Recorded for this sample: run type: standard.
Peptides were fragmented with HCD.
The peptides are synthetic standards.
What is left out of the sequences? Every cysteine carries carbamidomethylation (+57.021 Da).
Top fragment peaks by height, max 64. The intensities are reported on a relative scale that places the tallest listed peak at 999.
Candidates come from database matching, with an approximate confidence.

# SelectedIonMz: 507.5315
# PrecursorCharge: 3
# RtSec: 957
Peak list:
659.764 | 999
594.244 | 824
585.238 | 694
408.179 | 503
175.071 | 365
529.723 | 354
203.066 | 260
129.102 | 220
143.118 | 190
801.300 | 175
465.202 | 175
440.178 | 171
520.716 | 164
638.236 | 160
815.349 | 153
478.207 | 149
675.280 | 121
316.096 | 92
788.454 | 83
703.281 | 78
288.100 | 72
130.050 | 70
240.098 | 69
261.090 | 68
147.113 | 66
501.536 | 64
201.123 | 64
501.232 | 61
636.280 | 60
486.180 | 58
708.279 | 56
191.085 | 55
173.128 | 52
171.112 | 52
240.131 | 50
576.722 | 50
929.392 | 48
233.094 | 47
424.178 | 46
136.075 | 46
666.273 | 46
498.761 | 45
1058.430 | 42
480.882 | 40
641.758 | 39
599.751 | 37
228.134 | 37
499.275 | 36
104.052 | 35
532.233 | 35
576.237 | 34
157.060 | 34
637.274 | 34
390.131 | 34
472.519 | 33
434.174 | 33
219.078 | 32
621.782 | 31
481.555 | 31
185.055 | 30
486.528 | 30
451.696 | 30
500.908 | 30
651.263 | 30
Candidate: DSMEEKYCGCNK 0.99
Modifications: only the fixed ones; Molecular formula: C59H93N17O24S3; Intensity explained: 68%; Backbone bonds with an ion: 9 of 11; Observed mass: 1519.573 Da
Fragment matches: y1 147.113, y4 478.207, y5 638.236, y6 801.300, y7 929.392, y7 2+ 465.202, y8 1058.430, y8 2+ 529.723, y9 2+ 594.244, y10 2+ 659.764, y10 3+ 440.178, y11 2+ 703.281, b2 203.066, y1-H2O 129.102, y8-H2O 2+ 520.716, y9-H2O 2+ 585.238, b2-H2O 185.055, b3-H2O 316.096, a2 175.071, internal SM-CO 191.085, internal SM 219.078, internal ME-CO 233.094, internal ME 261.090, internal MEE 390.131, M immonium 104.052, Y immonium 136.075